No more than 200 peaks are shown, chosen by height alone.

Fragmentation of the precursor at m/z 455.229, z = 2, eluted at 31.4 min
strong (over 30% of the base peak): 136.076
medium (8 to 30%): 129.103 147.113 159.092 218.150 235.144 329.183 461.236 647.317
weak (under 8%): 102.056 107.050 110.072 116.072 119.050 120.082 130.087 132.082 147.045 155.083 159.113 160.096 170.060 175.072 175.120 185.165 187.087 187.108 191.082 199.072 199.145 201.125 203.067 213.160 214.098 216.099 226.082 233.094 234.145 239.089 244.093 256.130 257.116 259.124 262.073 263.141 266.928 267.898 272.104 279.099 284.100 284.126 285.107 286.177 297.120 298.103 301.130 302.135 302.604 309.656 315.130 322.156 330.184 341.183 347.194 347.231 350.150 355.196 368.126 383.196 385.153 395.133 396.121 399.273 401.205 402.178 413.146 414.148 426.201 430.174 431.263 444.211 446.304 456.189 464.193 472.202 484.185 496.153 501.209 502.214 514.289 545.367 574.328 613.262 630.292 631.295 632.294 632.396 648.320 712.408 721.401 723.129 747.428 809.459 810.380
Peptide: VYWNEAK
Est. probability: 0.99
Could also be: none close
Modified residues: none; Elemental formula: C43H60N10O12; Calculated monoisotopic mass: 908.4392 Da; Matched intensity: 75%; Cleavages seen: 6 of 6; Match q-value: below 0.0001; Protein match: Glutathione hydrolase proenzyme (ggt, A0A0B7GPJ9); Position in protein: 225-231; Neutral mass: 908.443 Da; Residues whose order the peaks leave open: none
Ions assigned:
* 102.056 = E immonium
* 129.103 = y1-H2O
* 130.087 = y1-NH3
* 136.076 = Y immonium
* 147.113 = y1
* 159.092 = W immonium
* 160.096 = W immonium isotope
* 201.125 = y2-NH3
* 216.099 = internal NE-CO
* 218.150 = y2
* 226.082 = internal NE-H2O
* 235.144 = a2
* 244.093 = internal NE
* 263.141 = b2
* 297.120 = internal NEA-H2O
* 301.130 = internal WN
* 315.130 = internal NEA
* 322.156 = internal YW-CO
* 329.183 = y3-H2O
* 330.184 = y3-H2O isotope
* 347.194 = y3
* 350.150 = internal YW
* 430.174 = internal WNE
* 444.211 = y4-NH3
* 461.236 = y4
* 464.193 = internal YWN
* 501.209 = internal WNEA
* 502.214 = internal WNEA isotope
* 630.292 = y5-NH3
* 631.295 = y5-NH3 isotope
* 647.317 = y5
* 648.320 = y5 isotope
* 810.380 = y6

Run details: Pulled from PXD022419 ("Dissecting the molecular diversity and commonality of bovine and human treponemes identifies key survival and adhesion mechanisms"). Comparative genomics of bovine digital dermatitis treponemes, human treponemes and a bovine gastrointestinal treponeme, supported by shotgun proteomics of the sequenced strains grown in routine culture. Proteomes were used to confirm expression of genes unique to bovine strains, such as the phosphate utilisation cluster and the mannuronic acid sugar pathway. The sample: material: cell pellet. Enzyme: trypsin. The mass spectrometer was Q Exactive.